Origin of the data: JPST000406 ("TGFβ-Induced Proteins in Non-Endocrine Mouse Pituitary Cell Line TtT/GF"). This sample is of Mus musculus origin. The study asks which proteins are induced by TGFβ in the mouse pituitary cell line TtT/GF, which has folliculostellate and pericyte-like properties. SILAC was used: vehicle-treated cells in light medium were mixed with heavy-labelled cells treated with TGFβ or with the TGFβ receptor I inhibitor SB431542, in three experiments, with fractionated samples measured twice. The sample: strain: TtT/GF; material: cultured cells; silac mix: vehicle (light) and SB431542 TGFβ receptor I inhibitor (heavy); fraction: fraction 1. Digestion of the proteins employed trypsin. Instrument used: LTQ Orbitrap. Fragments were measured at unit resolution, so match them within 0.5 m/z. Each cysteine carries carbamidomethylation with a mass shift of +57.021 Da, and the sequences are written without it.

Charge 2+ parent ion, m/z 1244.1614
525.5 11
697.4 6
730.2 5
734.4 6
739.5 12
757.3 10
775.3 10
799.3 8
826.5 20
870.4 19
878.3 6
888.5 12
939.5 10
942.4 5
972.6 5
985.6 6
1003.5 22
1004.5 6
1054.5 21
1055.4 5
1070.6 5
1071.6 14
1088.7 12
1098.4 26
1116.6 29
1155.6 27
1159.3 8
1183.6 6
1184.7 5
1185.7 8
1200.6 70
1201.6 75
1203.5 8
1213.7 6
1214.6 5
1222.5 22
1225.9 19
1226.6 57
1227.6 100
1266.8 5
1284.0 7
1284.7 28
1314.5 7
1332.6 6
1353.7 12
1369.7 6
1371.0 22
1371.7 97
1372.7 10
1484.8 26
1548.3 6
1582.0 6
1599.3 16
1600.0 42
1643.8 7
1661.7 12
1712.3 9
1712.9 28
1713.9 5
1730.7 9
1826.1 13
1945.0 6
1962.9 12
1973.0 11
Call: LGSAADFLLDISETDLSTLTASIK[Label:13C(6)] - 99%
Modified residues: a heavy SILAC label on K24; Theoretical neutral mass: 2486.3099 Da; Error: -0.7 ppm; Cleavages seen: 14 of 23; Taxon: Mus musculus; Precursor neutral mass: 2486.308 Da; Stretches of unproven order: L1-G2, S3-D6, T18-L19, T20-K24
Annotation:
525.5 11 y5
697.4 6 n/a
730.2 5 n/a
734.4 6 n/a
739.5 12 y7
757.3 10 b8-H2O
775.3 10 b8
799.3 8 n/a
826.5 20 y8
870.4 19 b9-H2O
878.3 6 n/a
888.5 12 b9
939.5 10 y9
942.4 5 n/a
972.6 5 n/a
985.6 6 b10-H2O
1003.5 22 b10
1004.5 6 b10 13C
1054.5 21 y10
1055.4 5 y10 13C
1070.6 5 n/a
1071.6 14 n/a
1088.7 12 a11
1098.4 26 n/a
1116.6 29 b11
1155.6 27 y11
1159.3 8 y22^2+
1183.6 6 n/a
1184.7 5 n/a
1185.7 8 n/a
1200.6 70 n/a
1201.6 75 n/a
1203.5 8 b12
1213.7 6 n/a
1214.6 5 n/a
1222.5 22 n/a
1225.9 19 n/a
1226.6 57 n/a
1227.6 100 n/a
1266.8 5 y12-H2O
1284.0 7 n/a
1284.7 28 y12
1314.5 7 b13-H2O
1332.6 6 b13
1353.7 12 y13-H2O
1369.7 6 n/a
1371.0 22 n/a
1371.7 97 y13
1372.7 10 y13 13C
1484.8 26 y14
1548.3 6 n/a
1582.0 6 n/a
1599.3 16 n/a
1600.0 42 y15
1643.8 7 b16-H2O
1661.7 12 b16
1712.3 9 n/a
1712.9 28 y16
1713.9 5 y16 13C
1730.7 9 b17-H2O
1826.1 13 y17
1945.0 6 b19-H2O
1962.9 12 b19
1973.0 11 y18